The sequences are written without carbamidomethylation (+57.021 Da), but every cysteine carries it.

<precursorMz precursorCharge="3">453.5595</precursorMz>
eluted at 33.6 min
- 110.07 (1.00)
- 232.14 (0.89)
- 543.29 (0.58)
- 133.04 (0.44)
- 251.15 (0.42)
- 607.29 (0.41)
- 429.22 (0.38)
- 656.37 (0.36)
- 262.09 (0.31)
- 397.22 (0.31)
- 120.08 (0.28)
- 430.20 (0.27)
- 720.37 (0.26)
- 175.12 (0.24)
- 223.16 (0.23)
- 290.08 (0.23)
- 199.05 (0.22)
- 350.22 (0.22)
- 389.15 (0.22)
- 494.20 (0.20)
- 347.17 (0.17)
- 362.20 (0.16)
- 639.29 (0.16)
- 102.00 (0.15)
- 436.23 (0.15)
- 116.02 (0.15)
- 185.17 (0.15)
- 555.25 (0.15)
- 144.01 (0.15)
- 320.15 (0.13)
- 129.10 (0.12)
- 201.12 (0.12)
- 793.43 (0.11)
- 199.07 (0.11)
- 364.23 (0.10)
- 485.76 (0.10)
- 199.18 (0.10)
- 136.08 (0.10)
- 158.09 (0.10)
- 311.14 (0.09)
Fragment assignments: [(175.12, "y1"), (232.14, "y2"), (347.17, "y3"), (494.20, "y4"), (607.29, "y5"), (720.37, "y6"), (429.22, "y7^2+"), (485.76, "y8^2+"), (290.08, "b2"), (389.15, "b3"), (639.29, "b5"), (320.15, "b5^2+"), (158.09, "y1-NH3"), (430.20, "y4-CH4SO"), (543.29, "y5-CH4SO"), (656.37, "y6-CH4SO"), (793.43, "y7-CH4SO"), (397.22, "y7-CH4SO^2+"), (311.14, "b5-H2O^2+"), (133.04, "a1"), (262.09, "a2"), (223.16, "internal LH-CO"), (251.15, "internal LH"), (350.22, "internal VLH"), (364.23, "internal LHI"), (110.07, "Imm-H")]
Rank 1: CEVLHILM[Oxidation]DGR - very high
Chemical formula: C56H95N17O18S2; Mass error: +6.2 ppm; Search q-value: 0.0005; Order not shown by the fragments: C1-E2

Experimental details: Palaeoproteomic analysis of the ground layer of canvas paintings from the Danish Golden Age, to identify the protein-based materials used. Samples from ten paintings were digested and measured by LC-MS/MS alongside laboratory blanks, and the data were also processed with a metabolomics workflow. The sample: material: painting ground layer (canvas). Digested with trypsin. Acquired on Q Exactive HF with HCD.